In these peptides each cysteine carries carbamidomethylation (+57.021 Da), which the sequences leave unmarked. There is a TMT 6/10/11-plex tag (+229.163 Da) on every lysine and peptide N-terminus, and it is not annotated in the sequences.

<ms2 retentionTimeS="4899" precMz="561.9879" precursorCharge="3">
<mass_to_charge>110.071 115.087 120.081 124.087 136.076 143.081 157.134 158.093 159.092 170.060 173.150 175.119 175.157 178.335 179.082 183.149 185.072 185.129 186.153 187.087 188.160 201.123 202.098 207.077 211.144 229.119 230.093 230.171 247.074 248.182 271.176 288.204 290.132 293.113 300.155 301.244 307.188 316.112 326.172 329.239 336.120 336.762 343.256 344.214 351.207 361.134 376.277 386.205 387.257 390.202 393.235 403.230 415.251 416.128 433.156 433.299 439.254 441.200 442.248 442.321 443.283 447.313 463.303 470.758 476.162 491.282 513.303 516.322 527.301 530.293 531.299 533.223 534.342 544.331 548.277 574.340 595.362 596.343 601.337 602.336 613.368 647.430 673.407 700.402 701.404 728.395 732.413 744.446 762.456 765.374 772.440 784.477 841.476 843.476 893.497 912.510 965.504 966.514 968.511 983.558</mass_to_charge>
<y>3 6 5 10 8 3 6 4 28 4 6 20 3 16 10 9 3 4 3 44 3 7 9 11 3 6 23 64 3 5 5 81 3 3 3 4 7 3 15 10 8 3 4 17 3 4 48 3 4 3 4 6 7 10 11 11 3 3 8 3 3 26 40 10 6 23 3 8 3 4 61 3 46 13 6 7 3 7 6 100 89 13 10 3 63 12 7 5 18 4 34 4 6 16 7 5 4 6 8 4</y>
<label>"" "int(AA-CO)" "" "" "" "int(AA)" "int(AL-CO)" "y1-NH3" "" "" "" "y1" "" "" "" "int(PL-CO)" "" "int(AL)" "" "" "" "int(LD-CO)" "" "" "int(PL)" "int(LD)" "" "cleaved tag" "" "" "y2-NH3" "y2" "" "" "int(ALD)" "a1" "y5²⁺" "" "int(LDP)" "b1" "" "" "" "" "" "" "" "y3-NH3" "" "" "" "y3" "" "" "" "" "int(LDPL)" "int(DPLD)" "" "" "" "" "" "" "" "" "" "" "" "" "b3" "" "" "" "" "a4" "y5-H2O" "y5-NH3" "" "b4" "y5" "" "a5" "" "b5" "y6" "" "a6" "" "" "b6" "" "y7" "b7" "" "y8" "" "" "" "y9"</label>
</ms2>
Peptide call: VSDAVAALDPLDLR (prob. 99%)
Molecular formula: C71[13C]4H127N18[15N]O24
Calculated monoisotopic mass: 1682.9406 Da
From protein: Myomesin-2 (MYOM2, P54296)
Location: 471-484
Protein's organism: Homo sapiens
Neutral mass: 1682.942 Da
Order not fixed by the main ion series: S2-D3, P10-L11

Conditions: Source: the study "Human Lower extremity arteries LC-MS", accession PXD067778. Material from Homo sapiens was analysed. Sample details: material: lower extremity artery. The protease here was trypsin. Instrument = TripleTOF 5600; fragmentation = HCD.